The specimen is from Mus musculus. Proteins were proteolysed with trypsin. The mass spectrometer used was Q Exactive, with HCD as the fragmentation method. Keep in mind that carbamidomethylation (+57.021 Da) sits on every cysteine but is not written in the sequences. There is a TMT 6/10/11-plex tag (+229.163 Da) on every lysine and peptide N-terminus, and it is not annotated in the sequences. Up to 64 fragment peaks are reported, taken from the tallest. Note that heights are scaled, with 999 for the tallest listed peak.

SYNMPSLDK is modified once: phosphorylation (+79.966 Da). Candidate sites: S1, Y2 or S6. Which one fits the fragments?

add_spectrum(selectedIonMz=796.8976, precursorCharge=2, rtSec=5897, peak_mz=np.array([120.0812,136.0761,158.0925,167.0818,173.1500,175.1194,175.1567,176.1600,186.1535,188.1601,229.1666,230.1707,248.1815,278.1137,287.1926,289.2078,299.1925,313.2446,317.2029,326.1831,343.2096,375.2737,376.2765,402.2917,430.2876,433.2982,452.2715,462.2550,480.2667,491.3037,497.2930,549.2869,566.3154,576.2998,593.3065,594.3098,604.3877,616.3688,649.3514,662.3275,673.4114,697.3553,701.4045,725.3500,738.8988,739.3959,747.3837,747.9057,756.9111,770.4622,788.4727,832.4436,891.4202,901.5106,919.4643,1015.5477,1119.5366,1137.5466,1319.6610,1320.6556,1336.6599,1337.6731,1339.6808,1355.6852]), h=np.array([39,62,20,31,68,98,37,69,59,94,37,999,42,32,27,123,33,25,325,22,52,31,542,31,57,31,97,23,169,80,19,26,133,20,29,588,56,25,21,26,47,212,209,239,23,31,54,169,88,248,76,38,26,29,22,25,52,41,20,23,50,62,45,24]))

Position of the modification: S6. Written out: SYNMPS(ph)LDK. The signal assigned to b(2) at 480.2667, b(3) at 594.3098 and b(4) at 725.3500 is compatible with S6 and not with Y2. Ion evidence (b(1) at 317.2029, b(3) at 594.3098 and b(4) at 725.3500) fits S6, not S1.

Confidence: 99%
Fragment matches: [(136.0761, "imm Y"), (230.1707, "whole tag"), (278.1137, "internal YN"), (289.2078, "a(1)"), (317.2029, "b(1)"), (376.2765, "y(1)"), (452.2715, "a(2)"), (462.2550, "b(2)-H2O"), (480.2667, "b(2)"), (491.3037, "y(2)"), (566.3154, "a(3)"), (576.2998, "b(3)-H2O"), (594.3098, "b(3)"), (604.3877, "y(3)"), (673.4114, "y(4)-H3PO4"), (697.3553, "a(4)"), (725.3500, "b(4)"), (747.9057, "precursor-H3PO4++"), (770.4622, "y(5)-H3PO4"), (891.4202, "b(6)-H3PO4"), (901.5106, "y(6)-H3PO4"), (1015.5477, "y(7)-H3PO4"), (1119.5366, "b(8)-H3PO4")]